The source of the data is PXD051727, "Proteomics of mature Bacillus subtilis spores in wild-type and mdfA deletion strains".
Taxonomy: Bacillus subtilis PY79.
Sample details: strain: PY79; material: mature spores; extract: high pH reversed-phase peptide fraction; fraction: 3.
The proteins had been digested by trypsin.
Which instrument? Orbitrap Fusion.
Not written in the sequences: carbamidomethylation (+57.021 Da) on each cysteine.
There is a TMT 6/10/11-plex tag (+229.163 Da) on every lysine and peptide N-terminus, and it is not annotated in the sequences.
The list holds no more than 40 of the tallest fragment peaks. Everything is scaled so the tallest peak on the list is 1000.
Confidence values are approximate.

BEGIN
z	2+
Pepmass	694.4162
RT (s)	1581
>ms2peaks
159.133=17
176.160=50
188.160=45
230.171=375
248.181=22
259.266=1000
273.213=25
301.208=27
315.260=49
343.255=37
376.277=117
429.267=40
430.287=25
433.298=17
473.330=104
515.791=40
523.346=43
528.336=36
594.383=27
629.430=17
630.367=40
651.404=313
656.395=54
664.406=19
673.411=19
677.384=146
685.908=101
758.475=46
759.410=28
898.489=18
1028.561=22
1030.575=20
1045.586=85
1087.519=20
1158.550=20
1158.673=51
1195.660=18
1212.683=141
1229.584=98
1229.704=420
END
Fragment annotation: y1 +K (376.277) | y2 +P (473.330) | y3 +R (629.430) | y4 +E (758.475) | y7 +SAE (1045.586) | b1 +L (343.255) | b2 +S (430.287) | b4 +AE (630.367) | b5 +E (759.410) | y7-NH3 (1028.561) | b6-NH3 (898.489) | a1 (315.260) | p-NH3++ (685.908) | intact tag (230.171)
Peptide candidates:
1. LSAEERPK - almost certain, 99%
Elemental formula: C55[13C]8H108N14[15N]2O18 | Monoisotopic mass: 1386.8237 Da | Error: -4.2 ppm | Share of listed intensity explained: 28% | Bonds covered: 6 of 7 | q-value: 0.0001 | Protein: Phenylalanine--tRNA ligase alpha subunit (pheS, P17921) | Protein positions: 49-56 | Protein's organism: Bacillus subtilis | Measured neutral mass: 1386.818 Da | Residues whose order the peaks leave open: A3-E4